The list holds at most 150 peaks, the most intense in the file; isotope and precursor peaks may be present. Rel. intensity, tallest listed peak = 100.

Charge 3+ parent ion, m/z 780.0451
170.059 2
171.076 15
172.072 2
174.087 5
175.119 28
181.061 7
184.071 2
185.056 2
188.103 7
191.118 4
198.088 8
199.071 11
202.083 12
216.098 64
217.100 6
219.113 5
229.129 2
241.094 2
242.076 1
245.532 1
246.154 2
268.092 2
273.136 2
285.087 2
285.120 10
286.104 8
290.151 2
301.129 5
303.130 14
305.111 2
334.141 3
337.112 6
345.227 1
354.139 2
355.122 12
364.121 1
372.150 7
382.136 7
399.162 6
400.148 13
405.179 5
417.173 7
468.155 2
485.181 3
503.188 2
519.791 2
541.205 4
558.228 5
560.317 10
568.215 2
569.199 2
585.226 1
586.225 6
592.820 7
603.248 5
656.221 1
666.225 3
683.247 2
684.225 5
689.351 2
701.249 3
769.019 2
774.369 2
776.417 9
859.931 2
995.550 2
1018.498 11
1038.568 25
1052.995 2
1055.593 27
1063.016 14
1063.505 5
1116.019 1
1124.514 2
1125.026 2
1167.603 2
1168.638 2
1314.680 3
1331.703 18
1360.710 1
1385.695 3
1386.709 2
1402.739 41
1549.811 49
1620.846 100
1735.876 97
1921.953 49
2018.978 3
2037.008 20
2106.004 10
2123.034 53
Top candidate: TNSNWDAFAFEPIRESQVAR, 99%
Modified residues: none; Precursor mass error: -0.1 ppm; Protein match: Thiamine thiazole synthase (thi4, U6EAH4); Position in protein: 35-54; Organism: Verticillium dahliae; Observed mass: 2337.113 Da
What each peak is: y_1 (175.119), y_2 (246.154), y_3 (345.227), y_5 (560.317), y_6 (689.351), y_9 (1055.593), y_10++ (592.820), y_11 (1331.703), y_12 (1402.739), y_13 (1549.811), y_14 (1620.846), y_15 (1735.876), y_16 (1921.953), y_17++ (1018.498), y_18 (2123.034), b_2 (216.098), b_3 (303.130), b_4 (417.173), b_5 (603.248), y_2-NH3 (229.129), y_9-NH3 (1038.568), y_9-NH3++ (519.791), y_10-NH3 (1167.603), y_11-NH3 (1314.680), y_12-NH3 (1385.695), y_15-NH3++ (859.931), y_17-NH3 (2018.978), y_18-NH3 (2106.004), b_2-H2O (198.088), b_2-NH3 (199.071), b_3-H2O (285.120), b_3-NH3 (286.104), b_4-H2O (399.162), b_4-NH3 (400.148), b_5-NH3 (586.225), b_6-NH3 (701.249), a_2 (188.103), parent-NH3+++ (774.369), internal NS-CO (174.087), internal NS-H2O (184.071), internal AF-CO (191.118), internal NS (202.083), internal AF (219.113), internal NW-CO (273.136), internal AFA (290.151), internal NW (301.129), internal DAF (334.141), internal DAFA (405.179), internal SNWD (503.188), b_2 isotope (217.100), y_12-NH3 isotope (1386.709)

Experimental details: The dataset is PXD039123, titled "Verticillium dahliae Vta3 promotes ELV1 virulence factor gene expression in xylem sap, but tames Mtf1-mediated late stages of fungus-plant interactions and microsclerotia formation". The sample analysed here came from Verticillium dahliae JR2. Sample details: strain: JR2; material: mycelium; medium: potato dextrose medium; time: 5 days growth; extract: GFP-Trap pull-down eluate. The enzyme used for digestion was trypsin. The measurements were made on Q Exactive HF. The peak lists were processed by MaxQuant, which moves fragments of known charge to their 1+ m/z.